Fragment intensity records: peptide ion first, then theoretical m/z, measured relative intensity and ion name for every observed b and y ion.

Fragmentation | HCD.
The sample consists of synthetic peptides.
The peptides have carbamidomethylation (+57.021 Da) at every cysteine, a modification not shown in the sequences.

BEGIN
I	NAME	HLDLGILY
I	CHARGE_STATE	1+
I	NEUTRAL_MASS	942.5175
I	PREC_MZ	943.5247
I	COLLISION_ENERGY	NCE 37
182.081/20 y1,
251.150/1000 b2,
295.165/40 y2,
366.177/730 b3,
479.261/170 b4,
536.283/730 b5,
649.367/220 b6,
762.451/20 b7
END

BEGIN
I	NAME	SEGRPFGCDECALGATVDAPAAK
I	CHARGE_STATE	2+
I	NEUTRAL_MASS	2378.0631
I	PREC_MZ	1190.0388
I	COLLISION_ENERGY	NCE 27
218.150/80 y2,
386.240/800 y4,
430.204/60 b4,
457.277/1000 y5,
572.304/180 y6,
671.372/120 y7,
772.420/70 y8,
804.333/60 b15^2,
900.479/180 y10,
961.904/100 b18^2,
975.440/60 y19^2,
997.423/80 b19^2,
1006.405/220 b9,
1082.001/440 y21^2,
1116.986/70 b22^2,
1135.447/80 b10,
1366.515/60 b12,
1373.673/140 y14,
1479.599/160 b13,
1536.621/50 b14,
1607.658/60 b15,
1922.801/330 b18,
1993.838/200 b19
END

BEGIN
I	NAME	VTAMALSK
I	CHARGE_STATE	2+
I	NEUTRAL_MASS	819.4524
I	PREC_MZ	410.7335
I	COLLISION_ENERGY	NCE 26
147.113/30 y1,
201.123/290 b2,
234.145/90 y2,
272.160/20 b3,
347.229/60 y3,
361.199/50 y7^2,
418.266/100 y4,
474.238/20 b5,
549.307/180 y5,
620.344/1000 y6,
721.391/710 y7
END

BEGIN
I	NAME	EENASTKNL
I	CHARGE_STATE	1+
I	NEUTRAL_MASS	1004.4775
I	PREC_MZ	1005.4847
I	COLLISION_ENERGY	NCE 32
246.145/200 y2,
259.092/329 b2,
373.135/714 b3,
374.240/1000 y3,
444.173/543 b4,
475.287/543 y4,
531.205/229 b5,
562.320/571 y5,
633.357/214 y6,
747.400/357 y7,
760.347/271 b7,
874.390/857 b8
END

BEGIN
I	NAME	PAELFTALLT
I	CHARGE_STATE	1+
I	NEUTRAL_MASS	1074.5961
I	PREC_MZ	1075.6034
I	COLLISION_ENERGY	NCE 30
169.097/200 b2,
298.140/1000 b3,
411.224/910 b4,
558.292/330 b5,
659.340/170 b6,
730.377/540 b7,
843.461/280 b8,
956.545/50 b9
END

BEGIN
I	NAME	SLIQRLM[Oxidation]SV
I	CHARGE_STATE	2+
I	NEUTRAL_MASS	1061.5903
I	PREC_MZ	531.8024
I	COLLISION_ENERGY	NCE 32
118.086/70 y1,
201.123/670 b2,
205.118/300 y2,
299.687/20 b5^2,
314.207/110 b3,
352.154/50 y3,
356.229/20 b6^2,
429.747/20 b7^2,
431.744/110 y7^2,
465.238/10 y4,
598.367/170 b5,
621.339/260 y5,
711.451/120 b6,
749.397/960 y6,
858.487/240 b7,
862.482/1000 y7,
945.519/50 b8,
975.566/20 y8
END

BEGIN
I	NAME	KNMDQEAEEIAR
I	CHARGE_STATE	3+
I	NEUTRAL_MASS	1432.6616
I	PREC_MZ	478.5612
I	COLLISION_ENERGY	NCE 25
175.119/115 y1,
180.124/11 y3^2,
243.145/23 b2,
246.156/253 y2,
309.139/57 b5^2,
309.166/34 y5^2,
344.685/80 y6^2,
359.240/333 y3,
373.661/126 b6^2,
374.186/103 b3,
409.179/57 b7^2,
473.235/138 y8^2,
488.283/712 y4,
489.213/172 b4,
617.271/287 b5,
617.325/1000 y5,
688.362/460 y6,
746.314/609 b6,
817.351/172 b7,
817.405/34 y7,
946.393/92 b8,
1075.436/46 b9
END

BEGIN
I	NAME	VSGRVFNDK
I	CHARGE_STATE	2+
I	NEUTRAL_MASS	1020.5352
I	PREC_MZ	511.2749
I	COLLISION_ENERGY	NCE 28
147.113/780 y1,
187.108/120 b2,
244.129/50 b3,
262.140/200 y2,
376.183/100 y3,
400.230/90 b4,
418.225/140 y7^2,
438.222/70 b8^2,
461.741/600 y8^2,
499.299/100 b5,
523.251/100 y4,
622.320/40 y5,
646.367/250 b6,
760.410/450 b7,
835.442/210 y7,
875.437/1000 b8,
922.474/550 y8
END

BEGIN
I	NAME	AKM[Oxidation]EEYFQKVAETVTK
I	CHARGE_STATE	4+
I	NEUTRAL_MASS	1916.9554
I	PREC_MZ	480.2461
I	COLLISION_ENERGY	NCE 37
147.113/450 y1,
200.139/230 b2,
224.642/20 y4^2,
238.612/30 b4^2,
248.160/1000 y2,
303.134/60 b5^2,
347.175/80 b3,
347.229/260 y3,
384.220/30 y10^3,
438.263/110 y8^2,
448.277/380 y4,
458.199/90 b7^2,
476.217/130 b4,
575.827/100 y10^2,
577.319/190 y5,
591.291/10 b15^3,
605.260/260 b5,
635.810/20 b10^2,
648.356/540 y6,
657.359/60 y11^2,
747.425/430 y7,
768.323/100 b6,
786.401/10 y13^2,
875.520/280 y8,
915.392/20 b7,
1003.578/30 y9,
1043.450/40 b8
END

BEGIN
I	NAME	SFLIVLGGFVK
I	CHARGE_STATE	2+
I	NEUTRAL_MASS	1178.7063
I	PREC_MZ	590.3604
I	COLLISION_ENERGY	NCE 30
147.113/90 y1,
235.108/890 b2,
246.181/70 y2,
348.192/650 b3,
360.226/20 y7^2,
393.250/40 y3,
450.271/100 y4,
461.276/180 b4,
473.310/100 y9^2,
507.293/480 y5,
560.344/80 b5,
620.377/520 y6,
719.445/1000 y7,
832.529/690 y8,
945.613/430 y9
END

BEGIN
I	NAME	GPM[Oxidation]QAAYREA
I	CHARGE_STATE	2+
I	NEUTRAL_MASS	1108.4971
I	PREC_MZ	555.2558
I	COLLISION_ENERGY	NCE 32
155.081/230 b2,
302.117/170 b3,
375.199/140 y3,
430.175/170 b4,
526.745/300 y9^2,
538.262/350 y4,
609.299/830 y5,
680.336/1000 y6,
808.395/1000 y7,
891.414/280 b8,
955.430/370 y8
END